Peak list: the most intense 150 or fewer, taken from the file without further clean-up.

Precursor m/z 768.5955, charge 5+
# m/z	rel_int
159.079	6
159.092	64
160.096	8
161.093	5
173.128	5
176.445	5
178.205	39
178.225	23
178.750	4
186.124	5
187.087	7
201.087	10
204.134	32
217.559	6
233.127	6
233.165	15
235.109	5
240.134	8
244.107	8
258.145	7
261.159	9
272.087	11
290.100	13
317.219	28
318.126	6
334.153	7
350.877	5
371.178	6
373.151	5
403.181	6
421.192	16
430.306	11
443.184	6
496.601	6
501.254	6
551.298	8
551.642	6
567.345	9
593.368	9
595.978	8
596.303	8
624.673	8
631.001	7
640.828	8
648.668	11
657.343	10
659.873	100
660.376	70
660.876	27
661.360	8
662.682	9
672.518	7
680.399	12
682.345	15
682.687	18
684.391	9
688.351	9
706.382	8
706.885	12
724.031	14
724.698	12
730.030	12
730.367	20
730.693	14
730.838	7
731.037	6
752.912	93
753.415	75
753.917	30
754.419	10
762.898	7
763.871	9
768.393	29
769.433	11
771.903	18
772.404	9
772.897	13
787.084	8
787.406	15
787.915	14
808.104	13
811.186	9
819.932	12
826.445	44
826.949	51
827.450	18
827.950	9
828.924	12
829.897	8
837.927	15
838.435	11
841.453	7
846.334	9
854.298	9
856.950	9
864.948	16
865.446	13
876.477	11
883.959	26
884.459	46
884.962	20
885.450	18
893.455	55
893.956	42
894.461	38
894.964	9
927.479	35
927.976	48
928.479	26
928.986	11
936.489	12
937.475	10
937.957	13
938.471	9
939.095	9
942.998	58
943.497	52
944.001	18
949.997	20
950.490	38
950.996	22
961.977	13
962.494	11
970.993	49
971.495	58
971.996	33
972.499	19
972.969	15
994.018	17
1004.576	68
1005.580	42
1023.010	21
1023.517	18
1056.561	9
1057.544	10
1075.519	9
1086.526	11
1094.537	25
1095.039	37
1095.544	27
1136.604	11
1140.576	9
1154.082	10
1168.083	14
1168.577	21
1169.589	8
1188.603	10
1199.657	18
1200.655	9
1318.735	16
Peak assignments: y_2 +GK = 204.13 | y_3 +I = 317.22 | y_4 +I = 430.31 | y_5 +Y = 593.37 | y_6 +S = 680.40 | y_9 +PNL = 1004.58 | y_12 +GEK = 1318.74 | y_12(2+) = 659.87 | y_13(2+) +W = 752.91 | y_14(2+) +F = 826.45 | y_14(3+) = 551.30 | y_15(2+) +D = 883.96 | y_16(2+) +S = 927.48 | y_17(2+) +S = 970.99 | b_2 +EA = 201.09 | b_6 = 684.39 | b_12(2+) = 706.38 | b_13(2+) +M = 771.90 | b_14(2+) +W = 864.95 | b_15(2+) +G = 893.46 | b_15(3+) = 595.98 | b_16(2+) +L = 950.00 | b_17(3+) +S = 662.68 | b_19(2+) +SD = 1094.54 | b_19(3+) = 730.03 | b_20(2+) +F = 1168.08 | y_2-18 = 186.12 | y_17-18(2+) = 961.98 | y_17-17(2+) = 962.49 | y_20-17(2+) = 1140.58 | b_11-18(2+) = 640.83 | b_13-18(2+) = 762.90 | b_15-18(2+) = 884.46 | int(EK-18) = 240.13 | int(WG) = 244.11 | int(EK) = 258.15 | int(SSD-18) = 272.09 | int(SSD) = 290.10 | int(MW) = 318.13 | int(FW) = 334.15 | int(WGE) = 373.15 | int(LSSD) = 403.18 | imm W = 159.09 | imm W iso1 = 160.10 | y_12(2+) iso1 = 660.38 | y_12(2+) iso2 = 660.88 | b_12(2+) iso1 = 706.89 | b_19(3+) iso1 = 730.37 | y_13(2+) iso1 = 753.42 | y_13(2+) iso2 = 753.92 | y_13(2+) iso3 = 754.42 | b_13(2+) iso1 = 772.40 | y_14(2+) iso1 = 826.95 | y_14(2+) iso2 = 827.45 | y_14(2+) iso3 = 827.95 | b_14(2+) iso1 = 865.45 | b_15-18(2+) iso1 = 884.96 | b_15(2+) iso1 = 893.96 | b_15(2+) iso2 = 894.46 | b_15(2+) iso3 = 894.96 | y_16(2+) iso1 = 927.98 | y_16(2+) iso2 = 928.48 | y_16(2+) iso3 = 928.99 | b_16(2+) iso1 = 950.49 | b_16(2+) iso2 = 951.00 | y_17(2+) iso1 = 971.50 | y_17(2+) iso2 = 972.00 | y_17(2+) iso3 = 972.50 | y_9 iso1 = 1005.58 | b_19(2+) iso1 = 1095.04 | b_19(2+) iso2 = 1095.54 | b_20(2+) iso1 = 1168.58
Putative peptide: EALKLEEGKHYLMWGLSSDFWGEKPNLSYIIGK - very high, 99%
Formula: C179H268N42O50S | Precursor mass error: -0.8 ppm | Share of listed intensity explained: 66% | Cleavages seen: 18 of 32 | Neutral mass: 3837.941 Da | Residues the ladder does not order: E1-A2, L3-E6, E7-L12, G22-K24, P25-L27, G32-K33

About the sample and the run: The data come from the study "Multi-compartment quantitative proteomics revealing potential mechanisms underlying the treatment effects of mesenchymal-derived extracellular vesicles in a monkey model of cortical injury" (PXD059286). Taxon: Macaca mulatta. Sample conditions: material: depleted plasma; health: cortical injury of primary motor cortex; time: 14 days after injury (before second infusion). Proteins were subjected to digestion with trypsin. Spectra from Orbitrap Fusion Lumos, fragmentation method HCD.